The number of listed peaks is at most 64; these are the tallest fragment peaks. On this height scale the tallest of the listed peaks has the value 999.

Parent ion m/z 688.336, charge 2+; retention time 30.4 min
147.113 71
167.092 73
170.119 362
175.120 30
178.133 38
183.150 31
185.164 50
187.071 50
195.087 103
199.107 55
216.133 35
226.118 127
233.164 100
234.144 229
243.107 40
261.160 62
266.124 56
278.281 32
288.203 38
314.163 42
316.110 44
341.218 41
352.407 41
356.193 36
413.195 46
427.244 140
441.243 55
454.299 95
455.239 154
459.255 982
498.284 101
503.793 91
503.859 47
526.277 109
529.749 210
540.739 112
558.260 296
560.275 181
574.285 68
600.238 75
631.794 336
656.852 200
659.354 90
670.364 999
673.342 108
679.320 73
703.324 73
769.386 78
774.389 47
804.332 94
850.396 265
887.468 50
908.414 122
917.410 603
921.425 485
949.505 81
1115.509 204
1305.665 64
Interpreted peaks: 147.113 -> y1, 167.092 -> int GH-CO, 195.087 -> int GH, 216.133 -> y2-H2O, 226.118 -> int PQ, 233.164 -> a2, 234.144 -> y2, 261.160 -> b2, 266.124 -> int GHA, 413.195 -> int FGHA, 427.244 -> a4, 441.243 -> y4-H2O, 455.239 -> b4, 459.255 -> y4, 498.284 -> a5, 526.277 -> b5, 529.749 -> y9++, 558.260 -> y10++, 574.285 -> y5, 631.794 -> y11++, 673.342 -> b6, 703.324 -> y6, 850.396 -> y7, 917.410 -> b8, 921.425 -> y8, 1115.509 -> y10
Possible sequences:
1. IFGHAFEDPQSK (confidence 99%)
Matched intensity: 60%; Order not fixed by the main ion series: P9-Q10

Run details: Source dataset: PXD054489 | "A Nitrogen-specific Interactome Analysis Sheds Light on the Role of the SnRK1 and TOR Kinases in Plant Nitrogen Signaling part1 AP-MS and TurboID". The sample analysed here came from Arabidopsis thaliana. Recorded for this sample: strain: PSB-D cell culture; material: cell suspension culture cells. Proteolytic enzyme: trypsin. Measured on Q Exactive.